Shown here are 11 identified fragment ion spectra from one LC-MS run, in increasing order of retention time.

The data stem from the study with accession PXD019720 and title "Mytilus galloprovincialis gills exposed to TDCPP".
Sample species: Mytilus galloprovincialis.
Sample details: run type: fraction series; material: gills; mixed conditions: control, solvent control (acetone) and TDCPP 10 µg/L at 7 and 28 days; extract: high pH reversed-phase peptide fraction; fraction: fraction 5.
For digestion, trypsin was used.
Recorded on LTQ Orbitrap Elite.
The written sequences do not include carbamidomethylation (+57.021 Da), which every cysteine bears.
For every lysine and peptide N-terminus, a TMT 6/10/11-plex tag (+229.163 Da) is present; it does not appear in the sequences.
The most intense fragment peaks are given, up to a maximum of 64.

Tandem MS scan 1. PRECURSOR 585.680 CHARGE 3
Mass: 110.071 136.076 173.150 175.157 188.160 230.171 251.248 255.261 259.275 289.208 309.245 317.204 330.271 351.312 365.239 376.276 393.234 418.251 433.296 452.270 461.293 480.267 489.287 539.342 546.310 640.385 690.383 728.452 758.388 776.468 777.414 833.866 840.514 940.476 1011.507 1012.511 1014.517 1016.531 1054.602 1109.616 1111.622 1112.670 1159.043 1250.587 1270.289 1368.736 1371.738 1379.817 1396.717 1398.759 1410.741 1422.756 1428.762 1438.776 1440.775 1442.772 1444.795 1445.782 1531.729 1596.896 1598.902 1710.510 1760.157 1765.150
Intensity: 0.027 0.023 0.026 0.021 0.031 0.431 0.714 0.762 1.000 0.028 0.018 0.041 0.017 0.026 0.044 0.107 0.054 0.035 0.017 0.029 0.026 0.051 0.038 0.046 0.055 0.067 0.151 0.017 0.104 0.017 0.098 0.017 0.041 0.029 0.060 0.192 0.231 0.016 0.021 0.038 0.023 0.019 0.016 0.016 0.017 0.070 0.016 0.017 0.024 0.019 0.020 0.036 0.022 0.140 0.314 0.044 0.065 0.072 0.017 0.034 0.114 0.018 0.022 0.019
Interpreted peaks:
mz,ion
376.28,y1
539.34,y2
640.39,y3
1112.67,y5
317.20,b1
418.25,b2
489.29,b3
546.31,b4
758.39,b6
690.38,b9(2+)
289.21,a1
461.29,a3
136.08,immonium Y
230.17,whole tag
Proposed peptide: STAGPDKTYK [0.90]
Modifications: only the fixed ones; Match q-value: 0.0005

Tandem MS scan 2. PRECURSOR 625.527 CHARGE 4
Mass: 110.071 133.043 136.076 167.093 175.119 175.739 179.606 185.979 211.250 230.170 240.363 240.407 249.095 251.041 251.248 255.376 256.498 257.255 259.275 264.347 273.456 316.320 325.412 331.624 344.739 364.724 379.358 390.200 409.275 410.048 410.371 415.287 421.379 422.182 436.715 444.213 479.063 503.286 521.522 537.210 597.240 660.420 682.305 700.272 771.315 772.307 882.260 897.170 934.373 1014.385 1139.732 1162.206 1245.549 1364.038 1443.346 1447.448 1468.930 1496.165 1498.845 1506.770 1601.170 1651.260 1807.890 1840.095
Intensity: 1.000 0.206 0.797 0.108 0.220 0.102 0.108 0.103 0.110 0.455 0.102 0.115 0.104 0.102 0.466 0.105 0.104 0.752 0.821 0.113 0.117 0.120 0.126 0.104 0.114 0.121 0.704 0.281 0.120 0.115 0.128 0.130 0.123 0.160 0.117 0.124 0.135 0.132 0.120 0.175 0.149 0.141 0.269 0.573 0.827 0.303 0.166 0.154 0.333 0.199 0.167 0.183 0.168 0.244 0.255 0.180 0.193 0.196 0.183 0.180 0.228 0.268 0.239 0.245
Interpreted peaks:
mz,ion
175.12,y1
422.18,y3
537.21,y4
700.27,y5
771.32,y6
934.37,y7
390.20,b1
682.31,b3
1014.39,b6
110.07,immonium H
133.04,immonium C(cam)
136.08,immonium Y
230.17,whole tag
Proposed peptide: CYECGDKGHYAYDCSR [0.99]
Modifications: only the fixed ones; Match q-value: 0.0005

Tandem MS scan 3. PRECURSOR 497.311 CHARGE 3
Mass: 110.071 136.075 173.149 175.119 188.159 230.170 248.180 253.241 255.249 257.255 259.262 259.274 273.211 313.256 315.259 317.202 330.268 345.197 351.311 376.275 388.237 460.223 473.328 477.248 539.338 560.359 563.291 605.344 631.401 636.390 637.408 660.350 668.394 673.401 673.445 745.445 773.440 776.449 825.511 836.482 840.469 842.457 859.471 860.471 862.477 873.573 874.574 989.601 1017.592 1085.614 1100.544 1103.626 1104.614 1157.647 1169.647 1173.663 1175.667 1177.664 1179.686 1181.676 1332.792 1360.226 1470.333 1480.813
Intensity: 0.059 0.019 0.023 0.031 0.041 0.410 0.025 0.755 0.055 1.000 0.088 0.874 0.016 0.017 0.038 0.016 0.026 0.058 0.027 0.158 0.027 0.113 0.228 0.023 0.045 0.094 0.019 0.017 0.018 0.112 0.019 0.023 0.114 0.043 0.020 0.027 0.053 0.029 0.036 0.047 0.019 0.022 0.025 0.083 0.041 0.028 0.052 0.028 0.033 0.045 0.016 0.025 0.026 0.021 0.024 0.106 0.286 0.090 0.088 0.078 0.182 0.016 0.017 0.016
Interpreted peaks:
mz,ion
376.28,y1
473.33,y2
560.36,y3
673.45,y4
345.20,b1
460.22,b2
1017.59,b5
317.20,a1
989.60,a5
230.17,whole tag
Proposed peptide: DDKLSPK [0.90]
Modifications: only the fixed ones; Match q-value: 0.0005

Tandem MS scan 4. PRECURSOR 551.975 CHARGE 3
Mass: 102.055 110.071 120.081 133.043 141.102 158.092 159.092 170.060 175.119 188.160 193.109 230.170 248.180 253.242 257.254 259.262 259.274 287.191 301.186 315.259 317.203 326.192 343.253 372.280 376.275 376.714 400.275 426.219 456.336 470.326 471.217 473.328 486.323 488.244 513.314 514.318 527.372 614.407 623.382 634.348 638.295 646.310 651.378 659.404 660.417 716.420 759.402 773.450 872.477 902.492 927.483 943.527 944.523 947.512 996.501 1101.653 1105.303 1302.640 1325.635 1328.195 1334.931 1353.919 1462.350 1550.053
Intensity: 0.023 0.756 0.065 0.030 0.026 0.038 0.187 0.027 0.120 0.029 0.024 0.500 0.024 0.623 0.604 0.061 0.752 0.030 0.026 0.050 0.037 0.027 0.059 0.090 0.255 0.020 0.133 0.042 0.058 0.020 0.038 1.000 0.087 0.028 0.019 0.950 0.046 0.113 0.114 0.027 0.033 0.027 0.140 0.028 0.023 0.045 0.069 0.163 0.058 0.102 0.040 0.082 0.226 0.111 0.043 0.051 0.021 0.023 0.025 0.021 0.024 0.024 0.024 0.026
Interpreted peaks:
mz,ion
376.28,y1
473.33,y2
659.40,y3
773.45,y5
902.49,y6
287.19,b1
400.28,b2
514.32,b3
651.38,b4
326.19,b4(2+)
376.71,b5(2+)
634.35,b4-NH3
372.28,a2
486.32,a3
623.38,a4
102.06,immonium E
110.07,immonium H
159.09,immonium W
230.17,whole tag
Proposed peptide: GINHTEGGWPK [0.99]
Modifications: only the fixed ones; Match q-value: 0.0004

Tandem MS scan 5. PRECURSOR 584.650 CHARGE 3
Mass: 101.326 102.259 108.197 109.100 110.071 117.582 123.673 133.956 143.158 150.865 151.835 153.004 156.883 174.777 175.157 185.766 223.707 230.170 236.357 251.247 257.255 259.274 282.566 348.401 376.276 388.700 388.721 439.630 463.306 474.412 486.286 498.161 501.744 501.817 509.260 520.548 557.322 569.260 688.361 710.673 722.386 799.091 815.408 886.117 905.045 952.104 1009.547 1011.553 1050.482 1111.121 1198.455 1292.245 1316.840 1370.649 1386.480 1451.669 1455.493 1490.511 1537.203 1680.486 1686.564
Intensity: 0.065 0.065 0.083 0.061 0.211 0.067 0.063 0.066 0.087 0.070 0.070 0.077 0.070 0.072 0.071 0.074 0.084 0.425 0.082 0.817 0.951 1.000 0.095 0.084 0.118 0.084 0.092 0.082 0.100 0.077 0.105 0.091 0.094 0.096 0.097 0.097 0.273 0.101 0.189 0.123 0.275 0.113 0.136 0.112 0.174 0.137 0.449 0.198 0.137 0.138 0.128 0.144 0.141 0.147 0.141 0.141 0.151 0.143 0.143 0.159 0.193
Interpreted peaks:
mz,ion
376.28,y1
463.31,y2
722.39,y5
486.29,b2
557.32,b3
688.36,b4
230.17,whole tag
Proposed peptide: QQAMQTLGDSSK [0.90]
Modifications: only the fixed ones; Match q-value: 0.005

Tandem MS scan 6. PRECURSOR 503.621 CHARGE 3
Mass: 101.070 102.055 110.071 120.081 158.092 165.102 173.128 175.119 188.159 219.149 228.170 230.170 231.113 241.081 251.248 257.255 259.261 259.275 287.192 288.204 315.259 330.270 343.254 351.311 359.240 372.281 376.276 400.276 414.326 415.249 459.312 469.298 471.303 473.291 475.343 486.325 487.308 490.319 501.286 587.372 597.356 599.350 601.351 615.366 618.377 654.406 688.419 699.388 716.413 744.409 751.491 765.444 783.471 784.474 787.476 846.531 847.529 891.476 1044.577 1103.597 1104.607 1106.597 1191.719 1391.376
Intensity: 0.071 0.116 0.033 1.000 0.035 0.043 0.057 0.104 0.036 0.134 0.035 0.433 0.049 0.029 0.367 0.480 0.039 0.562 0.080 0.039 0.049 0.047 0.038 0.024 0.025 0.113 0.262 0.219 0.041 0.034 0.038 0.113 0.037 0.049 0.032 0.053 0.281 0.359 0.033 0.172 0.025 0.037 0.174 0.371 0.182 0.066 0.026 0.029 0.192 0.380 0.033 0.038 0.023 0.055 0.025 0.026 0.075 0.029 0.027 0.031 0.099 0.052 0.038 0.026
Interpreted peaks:
mz,ion
376.28,y1
490.32,y2
618.38,y3
765.44,y4
287.19,b1
400.28,b2
487.31,b3
615.37,b4
744.41,b5
891.48,b6
473.29,y2-NH3
601.35,y3-NH3
469.30,b3-H2O
597.36,b4-H2O
372.28,a2
459.31,a3
587.37,a4
716.41,a5
101.07,immonium Q
102.06,immonium E
120.08,immonium F
230.17,whole tag
Proposed peptide: GLSQEFQNK [0.99]
Modifications: only the fixed ones; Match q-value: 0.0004

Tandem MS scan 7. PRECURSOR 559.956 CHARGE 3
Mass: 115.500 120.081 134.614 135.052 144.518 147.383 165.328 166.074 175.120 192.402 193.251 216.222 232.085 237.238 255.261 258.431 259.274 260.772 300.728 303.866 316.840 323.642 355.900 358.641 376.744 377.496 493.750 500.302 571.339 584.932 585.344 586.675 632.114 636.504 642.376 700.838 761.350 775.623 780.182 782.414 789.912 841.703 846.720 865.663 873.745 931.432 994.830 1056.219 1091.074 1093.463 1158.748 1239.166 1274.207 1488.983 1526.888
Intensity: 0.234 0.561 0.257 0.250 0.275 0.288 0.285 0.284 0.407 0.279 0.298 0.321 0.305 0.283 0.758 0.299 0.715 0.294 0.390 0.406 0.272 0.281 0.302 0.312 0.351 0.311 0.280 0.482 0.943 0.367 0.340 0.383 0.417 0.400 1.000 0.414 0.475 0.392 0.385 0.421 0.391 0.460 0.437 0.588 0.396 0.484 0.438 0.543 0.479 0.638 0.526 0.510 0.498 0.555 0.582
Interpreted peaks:
mz,ion
175.12,y1
761.35,y6
500.30,b3
571.34,b4
642.38,b5
120.08,immonium F
Proposed peptide: AAQAAFQPDSTWR [0.90]
Modifications: only the fixed ones; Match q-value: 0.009

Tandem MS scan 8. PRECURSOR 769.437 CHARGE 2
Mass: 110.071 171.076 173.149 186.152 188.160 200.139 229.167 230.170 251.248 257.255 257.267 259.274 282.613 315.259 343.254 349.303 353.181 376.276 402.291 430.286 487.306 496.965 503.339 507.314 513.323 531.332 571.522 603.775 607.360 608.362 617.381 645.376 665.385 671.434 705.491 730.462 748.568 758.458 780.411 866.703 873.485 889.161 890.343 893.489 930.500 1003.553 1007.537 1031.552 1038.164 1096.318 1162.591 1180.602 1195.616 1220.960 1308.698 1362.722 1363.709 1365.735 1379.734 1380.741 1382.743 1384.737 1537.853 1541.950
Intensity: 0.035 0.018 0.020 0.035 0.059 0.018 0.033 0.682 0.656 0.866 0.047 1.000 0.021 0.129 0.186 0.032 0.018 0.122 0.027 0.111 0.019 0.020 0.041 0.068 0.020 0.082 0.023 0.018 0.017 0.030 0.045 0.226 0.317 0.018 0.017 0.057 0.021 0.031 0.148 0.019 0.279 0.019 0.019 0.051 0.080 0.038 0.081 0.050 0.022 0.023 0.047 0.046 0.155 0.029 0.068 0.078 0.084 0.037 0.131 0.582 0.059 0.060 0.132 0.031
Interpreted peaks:
mz,ion
376.28,y1
507.31,y2
608.36,y3
665.39,y4
780.41,y5
893.49,y6
1007.54,y7
1195.62,y9
343.25,b1
430.29,b2
531.33,b3
645.38,b4
758.46,b5
873.49,b6
930.50,b7
1031.55,b8
1162.59,b9
513.32,b3-H2O
315.26,a1
402.29,a2
503.34,a3
617.38,a4
730.46,a5
1003.55,a8
1537.85,p
230.17,whole tag
Proposed peptide: LSTNIDGTMK [0.99]
Modifications: only the fixed ones; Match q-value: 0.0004

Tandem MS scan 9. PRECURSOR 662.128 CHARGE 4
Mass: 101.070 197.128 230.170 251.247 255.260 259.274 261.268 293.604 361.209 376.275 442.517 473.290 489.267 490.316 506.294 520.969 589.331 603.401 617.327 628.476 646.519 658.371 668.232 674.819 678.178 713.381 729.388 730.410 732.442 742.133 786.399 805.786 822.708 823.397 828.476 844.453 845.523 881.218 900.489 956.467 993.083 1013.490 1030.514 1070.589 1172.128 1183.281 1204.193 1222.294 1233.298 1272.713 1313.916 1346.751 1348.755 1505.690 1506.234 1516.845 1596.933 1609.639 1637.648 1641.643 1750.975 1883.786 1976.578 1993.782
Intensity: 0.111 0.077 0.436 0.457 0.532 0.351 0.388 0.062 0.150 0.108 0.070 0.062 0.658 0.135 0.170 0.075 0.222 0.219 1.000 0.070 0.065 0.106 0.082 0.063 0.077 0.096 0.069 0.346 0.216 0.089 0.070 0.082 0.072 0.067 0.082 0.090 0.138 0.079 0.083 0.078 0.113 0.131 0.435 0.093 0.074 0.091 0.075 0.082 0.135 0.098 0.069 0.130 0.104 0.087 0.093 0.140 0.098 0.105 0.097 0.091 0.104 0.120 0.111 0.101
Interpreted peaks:
mz,ion
376.28,y1
490.32,y2
603.40,y3
732.44,y4
845.52,y5
361.21,b1
489.27,b2
617.33,b3
730.41,b4
844.45,b5
1030.51,b7
473.29,y2-NH3
1070.59,y15-NH3(2+)
713.38,b4-NH3
956.47,b6-NH3
1013.49,b7-NH3
589.33,a3
658.37,int. GQDK
101.07,immonium Q
230.17,whole tag
Proposed peptide: MQQLNEGLGQDKIELNK [0.99]
Modifications: only the fixed ones; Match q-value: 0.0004

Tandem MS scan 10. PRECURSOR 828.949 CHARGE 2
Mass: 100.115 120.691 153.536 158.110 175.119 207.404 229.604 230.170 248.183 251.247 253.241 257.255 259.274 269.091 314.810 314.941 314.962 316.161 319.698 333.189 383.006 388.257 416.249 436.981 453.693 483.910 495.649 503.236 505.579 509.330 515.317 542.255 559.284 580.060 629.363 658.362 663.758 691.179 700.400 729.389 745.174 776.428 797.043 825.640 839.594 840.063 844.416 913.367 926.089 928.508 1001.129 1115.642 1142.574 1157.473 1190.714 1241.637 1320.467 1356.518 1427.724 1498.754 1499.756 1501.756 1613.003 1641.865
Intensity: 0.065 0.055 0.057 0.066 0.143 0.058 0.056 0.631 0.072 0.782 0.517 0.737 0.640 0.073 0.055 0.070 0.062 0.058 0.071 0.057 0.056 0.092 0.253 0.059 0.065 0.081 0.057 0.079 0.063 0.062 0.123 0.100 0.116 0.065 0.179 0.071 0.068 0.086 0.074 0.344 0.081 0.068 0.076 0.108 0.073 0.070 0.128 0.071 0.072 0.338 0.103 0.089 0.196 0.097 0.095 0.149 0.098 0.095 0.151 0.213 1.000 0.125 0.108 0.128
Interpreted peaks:
mz,ion
175.12,y1
333.19,y3
559.28,y5
729.39,y7
844.42,y8
1142.57,y11
1241.64,y12
416.25,b1
515.32,b2
629.36,b3
700.40,b4
928.51,b6
316.16,y3-NH3
542.26,y5-NH3
388.26,a1
230.17,whole tag
Proposed peptide: WVNAIDVAPETGR [0.99]
Modifications: only the fixed ones; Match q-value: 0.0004

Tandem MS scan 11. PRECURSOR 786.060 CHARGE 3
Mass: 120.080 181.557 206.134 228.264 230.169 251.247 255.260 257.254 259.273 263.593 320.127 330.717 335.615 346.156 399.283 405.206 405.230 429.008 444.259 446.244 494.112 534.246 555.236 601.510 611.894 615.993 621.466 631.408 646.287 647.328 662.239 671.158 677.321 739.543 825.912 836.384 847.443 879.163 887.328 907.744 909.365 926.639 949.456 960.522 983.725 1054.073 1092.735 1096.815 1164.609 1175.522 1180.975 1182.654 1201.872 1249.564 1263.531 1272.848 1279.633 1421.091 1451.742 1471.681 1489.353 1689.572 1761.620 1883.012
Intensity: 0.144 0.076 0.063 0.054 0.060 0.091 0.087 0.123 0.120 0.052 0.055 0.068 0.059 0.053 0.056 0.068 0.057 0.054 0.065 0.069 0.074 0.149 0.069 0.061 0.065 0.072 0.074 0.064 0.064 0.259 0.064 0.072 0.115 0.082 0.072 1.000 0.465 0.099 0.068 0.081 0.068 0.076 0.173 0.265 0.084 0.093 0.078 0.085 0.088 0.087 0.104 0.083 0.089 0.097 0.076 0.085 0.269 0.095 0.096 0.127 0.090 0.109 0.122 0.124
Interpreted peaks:
mz,ion
534.25,y4
647.33,y5
847.44,y7
960.52,y8
1164.61,y10
1279.63,y11
446.24,b2
836.38,b6
949.46,b7
1249.56,b10
1175.52,b9-NH3
120.08,immonium F
230.17,whole tag
Proposed peptide: SETSSDLQDGFLSIIQCAR [0.99]
Modifications: only the fixed ones; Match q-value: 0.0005